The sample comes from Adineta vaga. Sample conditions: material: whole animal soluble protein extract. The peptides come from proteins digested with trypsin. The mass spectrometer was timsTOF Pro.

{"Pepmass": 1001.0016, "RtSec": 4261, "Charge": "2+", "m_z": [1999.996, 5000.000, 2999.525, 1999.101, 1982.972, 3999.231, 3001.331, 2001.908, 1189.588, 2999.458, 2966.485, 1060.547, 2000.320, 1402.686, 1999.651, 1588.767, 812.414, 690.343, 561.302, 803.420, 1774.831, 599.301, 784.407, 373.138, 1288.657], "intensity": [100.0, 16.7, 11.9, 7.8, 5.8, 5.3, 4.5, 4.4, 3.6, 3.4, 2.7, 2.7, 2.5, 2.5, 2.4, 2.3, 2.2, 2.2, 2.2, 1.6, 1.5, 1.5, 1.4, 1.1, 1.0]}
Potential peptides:
  LLADADNVEAWIEEKER [fairly confident, 90%]
Elemental formula: C87H137N23O31
Precursor error: +1.8 ppm
Intensity explained: 12%
Bond coverage: 9 of 16
Neutral mass: 1999.989 Da
Order taken from the database: A3-D4, A5-D6, A10-W11, E14-R17
Assigned peaks: 1189.588 y9, 1060.547 y8, 1402.686 y11, 1588.767 y13, 812.414 b8, 690.343 y5, 561.302 y4, 803.420 y6, 1774.831 y15, 599.301 b6, 1288.657 y10